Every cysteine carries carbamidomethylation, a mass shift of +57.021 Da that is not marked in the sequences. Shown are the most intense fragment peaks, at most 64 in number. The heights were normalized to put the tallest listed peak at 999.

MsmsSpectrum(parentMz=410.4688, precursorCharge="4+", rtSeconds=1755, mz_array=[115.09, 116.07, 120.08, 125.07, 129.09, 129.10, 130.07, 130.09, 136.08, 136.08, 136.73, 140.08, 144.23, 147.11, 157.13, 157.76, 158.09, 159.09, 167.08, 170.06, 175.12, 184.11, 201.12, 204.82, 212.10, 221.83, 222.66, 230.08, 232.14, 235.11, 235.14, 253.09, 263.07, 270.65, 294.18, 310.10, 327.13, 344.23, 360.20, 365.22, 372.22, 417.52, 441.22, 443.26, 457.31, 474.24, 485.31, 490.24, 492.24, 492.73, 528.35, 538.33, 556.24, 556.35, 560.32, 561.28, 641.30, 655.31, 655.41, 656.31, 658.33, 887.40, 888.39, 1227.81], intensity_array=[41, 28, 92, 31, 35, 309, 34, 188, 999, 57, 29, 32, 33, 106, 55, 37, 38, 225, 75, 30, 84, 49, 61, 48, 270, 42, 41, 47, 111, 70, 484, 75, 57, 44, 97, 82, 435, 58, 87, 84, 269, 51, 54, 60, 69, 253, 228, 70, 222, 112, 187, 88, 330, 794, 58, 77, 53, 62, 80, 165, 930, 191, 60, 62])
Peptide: KGSVIAVPNDPSNQGR
Estimated confidence: confident
Calculated monoisotopic mass: 1637.8485 Da
Precursor mass error: -1.5 ppm
Bonds covered: 11 of 15
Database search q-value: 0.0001
Peak annotations: y6 = 658.33, b6 = 556.35, internal PND = 327.13, b4 = 372.22, y4 = 474.24, b5 = 485.31, y8 = 887.40, a6 = 528.35, y9^2 = 492.73, y2 = 232.14, b6-H2O = 538.33, y3 = 360.20, y1 = 175.12, b7 = 655.41, y5 = 561.28, a5 = 457.31, a4 = 344.23, y6-NH3 = 641.30, y1-NH3 = 158.09

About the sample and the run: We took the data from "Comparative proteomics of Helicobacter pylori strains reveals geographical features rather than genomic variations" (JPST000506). Proteolysis: trypsin.